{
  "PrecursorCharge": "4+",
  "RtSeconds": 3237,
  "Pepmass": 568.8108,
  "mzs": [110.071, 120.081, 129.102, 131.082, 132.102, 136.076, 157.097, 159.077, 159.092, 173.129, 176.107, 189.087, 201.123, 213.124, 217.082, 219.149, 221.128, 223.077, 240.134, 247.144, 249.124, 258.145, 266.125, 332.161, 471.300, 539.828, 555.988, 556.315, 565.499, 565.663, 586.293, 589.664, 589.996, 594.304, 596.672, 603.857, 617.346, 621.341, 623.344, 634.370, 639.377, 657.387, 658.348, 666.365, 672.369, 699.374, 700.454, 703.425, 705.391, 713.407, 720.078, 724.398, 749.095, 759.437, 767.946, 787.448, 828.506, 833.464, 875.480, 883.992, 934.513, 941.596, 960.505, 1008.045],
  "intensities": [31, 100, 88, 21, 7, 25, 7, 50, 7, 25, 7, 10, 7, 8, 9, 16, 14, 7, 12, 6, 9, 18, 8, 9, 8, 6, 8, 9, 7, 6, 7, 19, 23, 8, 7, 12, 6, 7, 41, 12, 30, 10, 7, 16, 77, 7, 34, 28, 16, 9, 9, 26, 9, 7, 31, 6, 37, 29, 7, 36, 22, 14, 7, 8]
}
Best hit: TGVFTTMEKAGAHLQGGAKRVI
Match confidence: 0.99
Lower-ranked matches: none found
PTMs: none
Calculated monoisotopic mass: 2271.2158 Da
Precursor error: -0.7 ppm
From protein: Glyceraldehyde-3-phosphate dehydrogenase (GAPDH, P04406)
Species: Homo sapiens
Neutral mass: 2271.214 Da
Residues whose order the peaks leave open: G11-A12, G16-V21
Interpreted peaks:
mz,ion
110.07,imm(H)
120.08,imm(F)
129.10,internal GV-CO
131.08,a2
132.10,y1
157.10,internal GV
159.08,b2
219.15,internal VF-CO
221.13,internal FT-CO
240.13,b3-H2O
247.14,internal VF
249.12,internal FT
258.15,b3
266.13,internal GAH
471.30,y9++
539.83,y10++
589.66,y17+++
590.00,y17+++ isotope
603.86,y12++
623.34,y18+++
639.38,y13++
672.37,y19+++
700.45,y7
703.43,y14++
705.39,y20+++
724.40,y21+++
759.44,y15-NH3++
767.95,y15++
828.51,y8
833.46,y16++
875.48,y17-NH3++
883.99,y17++
934.51,y18++
941.60,y9
1008.05,y19++

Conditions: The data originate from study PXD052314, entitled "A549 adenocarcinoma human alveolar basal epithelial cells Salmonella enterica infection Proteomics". The study covers Escherichia coli and Homo sapiens. Take into account that no protease digestion was applied to these peptides. Fragmentation: HCD; instrument: Orbitrap Exploris 480.